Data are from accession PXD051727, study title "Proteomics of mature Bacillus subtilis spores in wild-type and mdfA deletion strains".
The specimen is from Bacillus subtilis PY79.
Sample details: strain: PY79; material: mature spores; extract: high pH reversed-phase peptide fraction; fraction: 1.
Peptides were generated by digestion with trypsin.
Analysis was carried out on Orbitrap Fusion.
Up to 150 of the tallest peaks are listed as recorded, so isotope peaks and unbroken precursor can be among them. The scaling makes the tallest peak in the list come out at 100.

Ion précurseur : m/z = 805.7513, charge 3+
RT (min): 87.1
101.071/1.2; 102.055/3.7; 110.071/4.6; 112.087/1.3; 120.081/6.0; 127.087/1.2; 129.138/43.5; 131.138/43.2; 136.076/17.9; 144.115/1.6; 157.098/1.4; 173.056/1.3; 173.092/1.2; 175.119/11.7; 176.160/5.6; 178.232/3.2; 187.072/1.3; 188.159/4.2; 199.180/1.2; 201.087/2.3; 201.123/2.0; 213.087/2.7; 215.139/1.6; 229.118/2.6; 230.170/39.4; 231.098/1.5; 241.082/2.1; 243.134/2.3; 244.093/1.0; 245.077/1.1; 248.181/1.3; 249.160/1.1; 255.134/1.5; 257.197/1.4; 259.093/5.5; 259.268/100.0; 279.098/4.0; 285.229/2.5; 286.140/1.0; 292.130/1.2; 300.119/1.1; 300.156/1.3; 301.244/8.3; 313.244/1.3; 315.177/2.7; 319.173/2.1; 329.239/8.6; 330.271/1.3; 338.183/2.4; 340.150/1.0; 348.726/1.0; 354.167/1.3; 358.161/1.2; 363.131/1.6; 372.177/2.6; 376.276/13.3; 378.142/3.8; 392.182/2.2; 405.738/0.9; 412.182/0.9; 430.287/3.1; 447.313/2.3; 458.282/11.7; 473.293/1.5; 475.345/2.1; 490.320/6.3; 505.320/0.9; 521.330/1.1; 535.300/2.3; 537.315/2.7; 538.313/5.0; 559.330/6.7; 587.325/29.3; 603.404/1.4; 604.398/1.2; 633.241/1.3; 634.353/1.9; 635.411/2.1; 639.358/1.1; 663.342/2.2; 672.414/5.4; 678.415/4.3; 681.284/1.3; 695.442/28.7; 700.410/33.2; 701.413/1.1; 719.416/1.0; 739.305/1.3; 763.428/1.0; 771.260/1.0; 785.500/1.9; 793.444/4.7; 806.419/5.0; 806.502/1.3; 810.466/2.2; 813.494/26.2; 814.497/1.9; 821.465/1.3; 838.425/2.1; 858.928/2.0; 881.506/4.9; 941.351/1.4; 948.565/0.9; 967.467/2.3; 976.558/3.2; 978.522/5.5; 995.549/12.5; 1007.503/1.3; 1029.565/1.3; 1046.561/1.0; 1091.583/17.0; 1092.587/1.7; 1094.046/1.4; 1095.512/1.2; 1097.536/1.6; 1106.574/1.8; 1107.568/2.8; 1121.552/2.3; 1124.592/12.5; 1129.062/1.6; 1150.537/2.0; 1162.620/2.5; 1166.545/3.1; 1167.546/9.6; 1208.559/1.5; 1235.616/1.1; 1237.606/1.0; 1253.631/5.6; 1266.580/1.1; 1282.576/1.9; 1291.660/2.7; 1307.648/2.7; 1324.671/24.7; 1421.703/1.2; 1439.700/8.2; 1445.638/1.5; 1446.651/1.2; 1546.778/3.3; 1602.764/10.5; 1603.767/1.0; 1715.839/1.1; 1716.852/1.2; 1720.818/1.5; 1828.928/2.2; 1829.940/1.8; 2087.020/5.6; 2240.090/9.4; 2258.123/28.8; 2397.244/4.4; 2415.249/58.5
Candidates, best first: {"[+229.1629]-VEELLYDAEENADK[+229.1629]YR": "99%"}
Modifications: a TMT 6/10/11-plex tag on the N-terminus and a TMT 6/10/11-plex tag on K14
Theoretical neutral mass: 2414.2371 Da
Precursor error: -2.1 ppm
Stretches of unproven order: none
Interpreted peaks: 102.055 [E immonium]; 112.087 [R-NH3 immonium]; 129.138 [reporter ion]; 131.138 [reporter ion]; 136.076 [Y immonium]; 173.092 [internal AE-CO]; 175.119 [y1]; 187.072 [internal DA]; 201.087 [internal AE]; 215.139 [internal EL-CO]; 230.170 [intact tag]; 231.098 [internal EE-CO]; 241.082 [internal EE-H2O]; 243.134 [internal EL]; 244.093 [internal EN]; 259.093 [internal EE]; 279.098 [internal YD]; 301.244 [a1]; 329.239 [b1]; 338.183 [y2]; 354.167 [internal EEL-H2O]; 372.177 [internal EEL]; 392.182 [internal LYD]; 405.738 [y4++]; 430.287 [a2]; 458.282 [b2]; 473.293 [internal DK[+229.1629]]; 521.330 [internal K[+229.1629]Y]; 559.330 [a3]; 587.325 [b3]; 672.414 [a4]; 678.415 [y3-NH3]; 695.442 [y3]; 700.410 [b4]; 701.413 [b4 isotope]; 785.500 [a5]; 793.444 [y4-NH3]; 810.466 [y4]; 813.494 [b5]; 814.497 [b5 isotope]; 881.506 [y5]; 948.565 [a6]; 976.558 [b6]; 978.522 [y6-NH3]; 995.549 [y6]; 1091.583 [b7]; 1092.587 [b7 isotope]; 1106.574 [y7-H2O]; 1107.568 [y7-NH3]; 1124.592 [y7]; 1162.620 [b8]; 1235.616 [y8-H2O]; 1253.631 [y8]; 1291.660 [b9]; 1307.648 [y9-NH3]; 1324.671 [y9]; 1439.700 [y10]; 1602.764 [y11]; 1603.767 [y11 isotope]; 1715.839 [y12]; 1716.852 [y12 isotope]; 1720.818 [b13]; 1828.928 [y13]; 1829.940 [y13 isotope]; 2087.020 [y15]; 2415.249 [precursor]